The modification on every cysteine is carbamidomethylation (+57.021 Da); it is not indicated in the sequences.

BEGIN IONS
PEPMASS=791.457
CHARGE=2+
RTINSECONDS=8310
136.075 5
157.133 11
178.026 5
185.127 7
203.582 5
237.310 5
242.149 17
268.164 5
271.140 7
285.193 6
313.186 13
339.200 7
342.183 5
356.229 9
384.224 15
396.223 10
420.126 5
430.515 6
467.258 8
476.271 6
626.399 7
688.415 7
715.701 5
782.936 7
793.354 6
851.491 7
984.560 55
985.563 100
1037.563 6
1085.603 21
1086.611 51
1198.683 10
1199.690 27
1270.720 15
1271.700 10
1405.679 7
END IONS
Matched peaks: 626.399 is y6; 984.560 is y9; 1085.603 is y10; 1198.683 is y11; 185.127 is b2; 242.149 is b3; 313.186 is b4; 384.224 is b5; 157.133 is a2; 285.193 is a4; 356.229 is a5; 782.936 is prec-NH3^2; 339.200 is int(PLAG); 396.223 is int(NPLA)
Rank 1: ALGAALTPFNPLAGLR
Estimated confidence: 90%
Calculated monoisotopic mass: 1580.9039 Da
Explained intensity: 39%
From protein: 1-acylglycerol-3-phosphate O-acyltransferase ABHD5 (ABHD5, Q8WTS1)
Residues: 200-215
Protein's organism: Homo sapiens
Order not shown by the fragments: A1-L2, P8-N10, P11-R16

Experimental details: Sample organism: Homo sapiens. Conditions of this sample: material: retinal pigment epithelium, organelle-enriched fraction; clinical group: no AMD (Minnesota Grading System stage 1). Digest: trypsin. MS instrument: Orbitrap Fusion Lumos.